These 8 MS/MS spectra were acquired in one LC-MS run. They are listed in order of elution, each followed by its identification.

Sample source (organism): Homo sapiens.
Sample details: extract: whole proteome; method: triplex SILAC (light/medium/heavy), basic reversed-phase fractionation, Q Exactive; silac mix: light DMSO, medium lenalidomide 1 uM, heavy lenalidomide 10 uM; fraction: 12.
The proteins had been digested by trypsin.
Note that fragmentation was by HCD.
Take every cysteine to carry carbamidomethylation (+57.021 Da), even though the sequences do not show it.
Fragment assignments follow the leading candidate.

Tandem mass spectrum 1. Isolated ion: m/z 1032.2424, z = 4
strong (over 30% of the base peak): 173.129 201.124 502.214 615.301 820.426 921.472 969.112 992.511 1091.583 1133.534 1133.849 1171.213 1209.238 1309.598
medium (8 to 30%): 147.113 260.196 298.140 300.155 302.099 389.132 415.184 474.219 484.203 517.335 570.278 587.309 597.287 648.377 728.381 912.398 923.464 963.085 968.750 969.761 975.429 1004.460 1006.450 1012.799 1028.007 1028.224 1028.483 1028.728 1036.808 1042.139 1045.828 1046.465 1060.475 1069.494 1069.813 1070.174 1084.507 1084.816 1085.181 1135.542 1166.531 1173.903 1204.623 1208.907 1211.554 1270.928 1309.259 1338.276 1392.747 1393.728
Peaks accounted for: 147.113 -> y1, 260.196 -> y2, 517.335 -> y5, 648.377 -> y6, 820.426 -> y8, 921.472 -> y9, 992.511 -> y10, 1091.583 -> y11, 1392.747 -> y14, 1084.507 -> y31+++, 1133.534 -> y32+++, 1171.213 -> y33+++, 1208.907 -> y34+++, 1270.928 -> y36+++, 1309.259 -> y37+++, 1338.276 -> y38+++, 201.124 -> b2, 502.214 -> b5, 615.301 -> b6, 728.381 -> b7, 1060.475 -> b19++, 298.140 -> b3-H2O, 484.203 -> b5-H2O, 597.287 -> b6-H2O, 173.129 -> a2, 474.219 -> a5, 300.155 -> GEL internal, 302.099 -> DGE internal, 389.132 -> SDGE internal, 415.184 -> DGEL internal, 1209.238 -> y34+++ iso1, 1309.598 -> y37+++ iso1
Peptide matches:
1. LSDGELLFECAGHKDSVTCAGFSHDSTLVATGDMSGLLK 90%
Chemical formula: C175H277N47O62S3
Intensity explained: 61%
Observed mass: 4124.940 Da

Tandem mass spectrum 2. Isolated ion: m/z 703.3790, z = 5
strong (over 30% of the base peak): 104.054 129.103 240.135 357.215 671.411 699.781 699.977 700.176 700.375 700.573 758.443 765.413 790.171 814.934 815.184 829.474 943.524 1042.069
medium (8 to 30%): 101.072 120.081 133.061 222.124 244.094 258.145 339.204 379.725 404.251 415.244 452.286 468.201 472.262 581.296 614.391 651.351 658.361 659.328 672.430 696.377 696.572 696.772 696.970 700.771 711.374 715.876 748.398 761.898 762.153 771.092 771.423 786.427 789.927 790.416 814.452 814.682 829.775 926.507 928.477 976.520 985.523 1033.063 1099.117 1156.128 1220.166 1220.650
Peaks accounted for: 404.251 -> y3, 614.391 -> y5, 671.411 -> y6, 758.443 -> y7, 379.725 -> y7++, 829.474 -> y8, 415.244 -> y8++, 943.524 -> y9, 472.262 -> y9++, 659.328 -> y12++, 715.876 -> y13++, 748.398 -> y20+++, 258.145 -> b2, 357.215 -> b3, 985.523 -> b17++, 1042.069 -> b18++, 1156.128 -> b20++, 771.092 -> b20+++, 1220.166 -> b21++, 129.103 -> y1-H2O, 926.507 -> y9-NH3, 240.135 -> b2-H2O, 339.204 -> b3-H2O, 452.286 -> b4-H2O, 976.520 -> b17-H2O++, 1033.063 -> b18-H2O++, 699.781 -> precursor-H2O^5, 699.977 -> precursor-NH3^5, 244.094 -> DQ internal, 101.072 -> immonium Q, 104.054 -> immonium M, 700.176 -> precursor-NH3^5 iso1, 700.375 -> precursor-NH3^5 iso2, 700.573 -> precursor-NH3^5 iso3, 771.423 -> b20+++ iso1
Peptide matches:
1. EKVISDKDLELLLDRSDLIDQMNASGPIKEK 90%
Chemical formula: C151H258N40O53S
Intensity explained: 67%
Observed mass: 3511.859 Da

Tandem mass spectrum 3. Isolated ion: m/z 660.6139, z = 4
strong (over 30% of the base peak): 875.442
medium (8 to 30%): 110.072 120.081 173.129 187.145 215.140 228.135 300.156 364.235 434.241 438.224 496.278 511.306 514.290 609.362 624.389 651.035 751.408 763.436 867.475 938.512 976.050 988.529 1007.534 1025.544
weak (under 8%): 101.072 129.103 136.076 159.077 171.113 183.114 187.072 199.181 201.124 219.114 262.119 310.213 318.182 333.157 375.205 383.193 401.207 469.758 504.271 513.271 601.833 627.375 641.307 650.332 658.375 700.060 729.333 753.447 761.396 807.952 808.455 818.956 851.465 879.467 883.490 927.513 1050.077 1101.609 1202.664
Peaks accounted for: 650.332 -> y5, 875.442 -> y7, 438.224 -> y7++, 988.529 -> y8, 1101.609 -> y9, 1202.664 -> y10, 601.833 -> y10++, 658.375 -> y11++, 751.408 -> y13++, 807.952 -> y14++, 851.465 -> y15++, 364.235 -> b3, 511.306 -> b4, 624.389 -> b5, 867.475 -> b7, 434.241 -> b7++, 938.512 -> b8, 469.758 -> b8++, 1025.544 -> b9, 513.271 -> b9++, 129.103 -> y1-H2O, 1007.534 -> b9-H2O, 504.271 -> b9-H2O++, 761.396 -> b14-NH3++, 199.181 -> a2, 159.077 -> AS internal, 171.113 -> IG internal, 173.129 -> SI-CO internal, 183.114 -> SI-H2O internal, 187.072 -> DA internal, 187.145 -> LT-CO internal, 201.124 -> SI internal, 215.140 -> LT internal, 300.156 -> IGE internal, 401.207 -> GELT internal, 729.333 -> PQCSQK internal, 101.072 -> immonium Q, 110.072 -> immonium H, 120.081 -> immonium F, 808.455 -> y14++ iso1
Peptide matches:
1. ILHFLQDASIGELTLIPQCSQKK 99%
Chemical formula: C118H195N31O35S
Intensity explained: 73%
Observed mass: 2638.426 Da

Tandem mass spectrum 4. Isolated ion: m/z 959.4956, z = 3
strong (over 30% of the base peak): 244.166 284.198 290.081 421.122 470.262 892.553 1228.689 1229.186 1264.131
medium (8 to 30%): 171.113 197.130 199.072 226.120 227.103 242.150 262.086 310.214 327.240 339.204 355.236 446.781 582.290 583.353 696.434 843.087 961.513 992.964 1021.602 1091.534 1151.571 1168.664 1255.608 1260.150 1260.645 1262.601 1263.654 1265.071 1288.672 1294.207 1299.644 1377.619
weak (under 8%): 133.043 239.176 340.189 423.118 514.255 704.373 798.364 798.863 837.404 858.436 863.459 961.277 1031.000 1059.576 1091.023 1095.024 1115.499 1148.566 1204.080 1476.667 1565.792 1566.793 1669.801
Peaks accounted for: 244.166 -> y2, 470.262 -> y4, 696.434 -> y6, 892.553 -> y8, 446.781 -> y8++, 1021.602 -> y9, 1168.664 -> y10, 1228.689 -> y21++, 1294.207 -> y22++, 290.081 -> b2, 421.122 -> b3, 798.364 -> b13++, 992.964 -> b16++, 1091.023 -> b18++, 133.043 -> a1, 262.086 -> a2, 197.130 -> PV internal, 227.103 -> PE internal, 310.214 -> PVL internal, 340.189 -> PEL internal, 704.373 -> PELVQH internal, 798.863 -> b13++ iso1, 1091.534 -> b18++ iso1, 1229.186 -> y21++ iso1
Peptide matches:
1. CEMPELVQHKLDDIFEPVLIPEPK 90%
Chemical formula: C130H206N30O39S2
Intensity explained: 50%
Observed mass: 2875.465 Da

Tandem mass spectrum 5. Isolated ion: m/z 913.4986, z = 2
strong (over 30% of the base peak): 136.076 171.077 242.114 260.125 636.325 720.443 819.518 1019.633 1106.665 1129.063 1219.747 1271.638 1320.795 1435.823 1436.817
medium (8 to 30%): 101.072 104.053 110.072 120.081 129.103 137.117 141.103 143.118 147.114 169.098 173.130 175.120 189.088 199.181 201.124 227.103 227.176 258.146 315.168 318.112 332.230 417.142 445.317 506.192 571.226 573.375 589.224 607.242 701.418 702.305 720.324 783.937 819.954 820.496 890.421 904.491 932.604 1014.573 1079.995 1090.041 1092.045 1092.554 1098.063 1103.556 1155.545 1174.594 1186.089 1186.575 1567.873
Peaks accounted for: 147.114 -> y1, 332.230 -> y3, 445.317 -> y4, 573.375 -> y5, 720.443 -> y6, 819.518 -> y7, 932.604 -> y8, 1019.633 -> y9, 1106.665 -> y10, 1219.747 -> y11, 1320.795 -> y12, 1435.823 -> y13, 783.937 -> y14++, 189.088 -> b2, 260.125 -> b3, 506.192 -> b5, 607.242 -> b6, 720.324 -> b7, 129.103 -> y1-H2O, 171.077 -> b2-H2O, 242.114 -> b3-H2O, 904.491 -> precursor-H2O++, 173.130 -> LS-CO internal, 201.124 -> LS internal, 318.112 -> AMD internal, 101.072 -> immonium Q, 104.053 -> immonium M, 120.081 -> immonium F, 1436.817 -> y13 iso1
Peptide matches:
1. STAMDTLSSLVFQLGKK 90%
Chemical formula: C80H136N20O26S
Intensity explained: 60%
Observed mass: 1824.983 Da

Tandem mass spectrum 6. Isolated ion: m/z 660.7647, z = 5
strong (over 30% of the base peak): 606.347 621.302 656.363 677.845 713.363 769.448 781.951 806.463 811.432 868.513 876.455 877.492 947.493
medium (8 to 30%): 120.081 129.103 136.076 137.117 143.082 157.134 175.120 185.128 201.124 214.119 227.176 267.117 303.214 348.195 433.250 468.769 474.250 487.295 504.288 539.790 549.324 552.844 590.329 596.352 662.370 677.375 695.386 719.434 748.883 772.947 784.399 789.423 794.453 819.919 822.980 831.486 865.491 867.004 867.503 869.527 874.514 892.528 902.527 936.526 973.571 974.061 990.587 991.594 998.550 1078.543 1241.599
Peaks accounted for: 175.120 -> y1, 303.214 -> y2, 590.329 -> y5, 789.423 -> y7, 876.455 -> y8, 947.493 -> y9, 474.250 -> y9++, 1078.543 -> y10, 1241.599 -> y11, 621.302 -> y11++, 677.845 -> y12++, 713.363 -> y13++, 748.883 -> y14++, 784.399 -> y15++, 819.919 -> y16++, 811.432 -> y24+++, 656.363 -> b6, 769.448 -> b7, 868.513 -> b8, 781.951 -> b15++, 831.486 -> b16++, 867.004 -> b17++, 902.527 -> b18++, 772.947 -> b15-H2O++, 143.082 -> AA internal, 157.134 -> AI-CO internal, 185.128 -> AI internal, 201.124 -> IS internal, 214.119 -> AAA internal, 348.195 -> AIY internal, 136.076 -> immonium Y, 867.503 -> b17++ iso1
Peptide matches:
1. KAVELDLVPGRSPISVAAAAIYMASQASAEKR 99%
Chemical formula: C144H243N41O45S
Intensity explained: 64%
Observed mass: 3298.787 Da

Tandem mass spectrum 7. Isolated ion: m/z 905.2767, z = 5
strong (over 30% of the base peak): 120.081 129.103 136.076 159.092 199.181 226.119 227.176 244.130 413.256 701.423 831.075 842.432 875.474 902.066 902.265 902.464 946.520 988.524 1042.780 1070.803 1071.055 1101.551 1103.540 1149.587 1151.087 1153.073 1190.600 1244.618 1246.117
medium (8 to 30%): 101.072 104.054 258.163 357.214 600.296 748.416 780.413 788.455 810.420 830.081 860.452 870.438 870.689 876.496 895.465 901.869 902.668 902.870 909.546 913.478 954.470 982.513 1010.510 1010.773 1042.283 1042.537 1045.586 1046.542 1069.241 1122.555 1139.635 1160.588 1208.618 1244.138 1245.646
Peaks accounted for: 701.423 -> y7, 788.455 -> y8, 875.474 -> y9, 946.520 -> y10, 1045.586 -> y11, 1208.618 -> y22++, 988.524 -> y27+++, 244.130 -> b2, 357.214 -> b3, 600.296 -> b5, 860.452 -> b7, 1190.600 -> b10, 780.413 -> b13++, 1010.510 -> b17++, 1245.646 -> b32+++, 129.103 -> y1-H2O, 226.119 -> b2-H2O, 842.432 -> b7-H2O, 901.869 -> precursor-NH3^5, 101.072 -> immonium Q, 120.081 -> immonium F, 902.066 -> precursor-NH3^5 iso1, 902.265 -> precursor-NH3^5 iso2, 902.464 -> precursor-NH3^5 iso3
Peptide matches:
1. DKIQDFLKDSQLQFEAISDEEKTLREQEIVASSPSLSGLK 90%
Chemical formula: C197H321N51O70
Intensity explained: 39%
Observed mass: 4521.347 Da

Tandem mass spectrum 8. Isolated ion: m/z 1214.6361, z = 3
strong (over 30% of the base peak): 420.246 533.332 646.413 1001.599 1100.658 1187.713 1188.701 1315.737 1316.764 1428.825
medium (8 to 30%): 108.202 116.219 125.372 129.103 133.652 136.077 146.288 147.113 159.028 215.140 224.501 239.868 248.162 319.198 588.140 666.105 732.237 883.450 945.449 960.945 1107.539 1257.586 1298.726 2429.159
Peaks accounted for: 147.113 -> y1, 248.162 -> y2, 319.198 -> y3, 420.246 -> y4, 533.332 -> y5, 646.413 -> y6, 1001.599 -> y9, 1100.658 -> y10, 1187.713 -> y11, 1315.737 -> y12, 1428.825 -> y13, 1107.539 -> b19++, 129.103 -> y1-H2O, 1298.726 -> y12-NH3, 960.945 -> b17-NH3++, 215.140 -> a2, 136.077 -> immonium Y
Peptide matches:
1. EITCDNFDETVKDGVTLYLLQSVNQLLLTATK 90%
Chemical formula: C160H261N39O55S
Intensity explained: 66%
Observed mass: 3640.886 Da